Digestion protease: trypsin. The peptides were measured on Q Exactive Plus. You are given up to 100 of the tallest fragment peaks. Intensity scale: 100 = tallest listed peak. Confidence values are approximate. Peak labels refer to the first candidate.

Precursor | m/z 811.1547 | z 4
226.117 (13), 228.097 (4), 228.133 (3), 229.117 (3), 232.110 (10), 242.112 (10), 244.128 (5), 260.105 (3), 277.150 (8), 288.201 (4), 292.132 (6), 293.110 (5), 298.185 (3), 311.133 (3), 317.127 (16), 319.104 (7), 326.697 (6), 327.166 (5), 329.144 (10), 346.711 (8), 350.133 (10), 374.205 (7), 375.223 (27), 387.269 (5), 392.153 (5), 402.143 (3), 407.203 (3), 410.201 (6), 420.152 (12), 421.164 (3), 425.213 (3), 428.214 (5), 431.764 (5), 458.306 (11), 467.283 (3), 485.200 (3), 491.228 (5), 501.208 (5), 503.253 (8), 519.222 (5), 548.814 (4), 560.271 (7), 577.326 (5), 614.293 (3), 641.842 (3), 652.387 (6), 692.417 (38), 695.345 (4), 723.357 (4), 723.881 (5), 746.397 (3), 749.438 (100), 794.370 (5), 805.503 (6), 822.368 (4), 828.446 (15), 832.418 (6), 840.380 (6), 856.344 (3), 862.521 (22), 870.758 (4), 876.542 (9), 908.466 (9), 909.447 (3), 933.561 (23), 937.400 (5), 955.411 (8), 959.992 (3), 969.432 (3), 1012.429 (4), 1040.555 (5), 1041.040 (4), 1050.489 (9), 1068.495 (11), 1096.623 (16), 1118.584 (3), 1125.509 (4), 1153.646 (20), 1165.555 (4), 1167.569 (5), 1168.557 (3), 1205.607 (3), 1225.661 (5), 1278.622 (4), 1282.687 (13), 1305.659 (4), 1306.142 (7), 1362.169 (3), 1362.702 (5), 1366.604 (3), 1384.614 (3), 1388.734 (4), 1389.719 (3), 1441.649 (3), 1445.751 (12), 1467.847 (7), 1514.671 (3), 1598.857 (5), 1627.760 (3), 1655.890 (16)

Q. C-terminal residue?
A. The residue is arginine (R).

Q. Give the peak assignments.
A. 288.20 -> y2 +IR, 387.27 -> y3 +V, 458.31 -> y4 +A, 652.39 -> y5 +H[Carbamidomethyl], 326.70 -> y5²⁺, 749.44 -> y6 +P, 375.22 -> y6²⁺, 862.52 -> y7 +L, 431.76 -> y7²⁺, 933.56 -> y8 +A, 467.28 -> y8²⁺, 1096.62 -> y9 +Y, 548.81 -> y9²⁺, 1153.65 -> y10 +G, 577.33 -> y10²⁺, 1282.69 -> y11 +E, 641.84 -> y11²⁺, 1445.75 -> y12 +Y, 1655.89 -> y14 +PI, 828.45 -> y14²⁺, 1040.56 -> y18²⁺, 1118.58 -> y20²⁺ +GV, 832.42 -> y23³⁺ +SGD, 1305.66 -> y24²⁺ +D, 870.76 -> y24³⁺, 1362.17 -> y25²⁺ +L, 908.47 -> y25³⁺, 420.15 -> b4, 519.22 -> b5 +V, 242.11 -> b3-H2O, 402.14 -> b4-H2O, 501.21 -> b5-H2O, 614.29 -> b6-H2O, 491.23 -> a5, 226.12 -> int. GVS-H2O, 229.12 -> int. LD, 232.11 -> int. C[Carbamidomethyl]V-CO, 244.13 -> int. GVS, 260.11 -> int. C[Carbamidomethyl]V, 293.11 -> int. YE, 317.13 -> int. GC[Carbamidomethyl]V, 319.10 -> int. TGC[Carbamidomethyl], 329.14 -> int. GDGV, 350.13 -> int. YEG, 374.21 -> int. PIY, 425.21 -> int. VSHT, 560.27 -> int. PIYEG

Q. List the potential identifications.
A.
* TTGC[Carbamidomethyl]VLDSGDGVSHTVPIYEGYALPH[Carbamidomethyl]AVIR [90%]

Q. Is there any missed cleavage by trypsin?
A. No missed sites.

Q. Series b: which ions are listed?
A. b4 and b5.